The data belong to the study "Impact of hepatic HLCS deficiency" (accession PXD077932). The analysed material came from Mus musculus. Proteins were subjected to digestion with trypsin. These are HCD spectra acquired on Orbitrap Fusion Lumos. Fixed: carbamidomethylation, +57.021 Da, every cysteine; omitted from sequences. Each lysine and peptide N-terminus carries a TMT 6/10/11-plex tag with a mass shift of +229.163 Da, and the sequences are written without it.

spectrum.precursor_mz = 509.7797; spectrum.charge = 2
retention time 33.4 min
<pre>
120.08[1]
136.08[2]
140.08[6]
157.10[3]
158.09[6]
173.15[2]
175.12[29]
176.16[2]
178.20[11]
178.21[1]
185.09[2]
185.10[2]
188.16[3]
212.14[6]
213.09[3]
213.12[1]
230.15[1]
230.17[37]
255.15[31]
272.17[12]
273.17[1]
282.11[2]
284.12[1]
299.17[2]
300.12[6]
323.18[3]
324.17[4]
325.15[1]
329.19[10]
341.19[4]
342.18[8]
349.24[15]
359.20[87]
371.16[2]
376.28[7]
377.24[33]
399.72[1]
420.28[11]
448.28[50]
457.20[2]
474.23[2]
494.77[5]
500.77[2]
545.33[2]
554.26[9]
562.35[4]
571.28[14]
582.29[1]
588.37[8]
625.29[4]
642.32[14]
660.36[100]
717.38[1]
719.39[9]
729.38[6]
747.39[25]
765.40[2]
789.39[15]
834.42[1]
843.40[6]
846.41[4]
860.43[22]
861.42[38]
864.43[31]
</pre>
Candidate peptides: {"FAPDSPR": "99%"}
PTMs: only the fixed ones; Molecular formula: C43[13C]4H72N11[15N]O13; Calculated monoisotopic mass: 1017.5446 Da; Backbone bonds with an ion: 6 of 6; Order not shown by the fragments: none
Peak labels:
  120.08 immonium F
  157.10 SP-CO internal
  158.09 y1-NH3
  175.12 y1
  185.09 SP internal
  213.09 PD internal
  230.17 whole tag
  255.15 y2-NH3
  272.17 y2
  282.11 PDS-H2O internal
  284.12 APD internal
  300.12 PDS internal
  341.19 y3-H2O
  342.18 y3-NH3
  349.24 a1
  359.20 y3
  371.16 APDS internal
  377.24 b1
  420.28 a2
  448.28 b2
  457.20 y4-NH3
  474.23 y4
  500.77 prec-H2O^2
  545.33 b3
  554.26 y5-NH3
  571.28 y5
  625.29 y6-NH3
  642.32 y6
  660.36 b4
  719.39 a5
  729.38 b5-H2O
  747.39 b5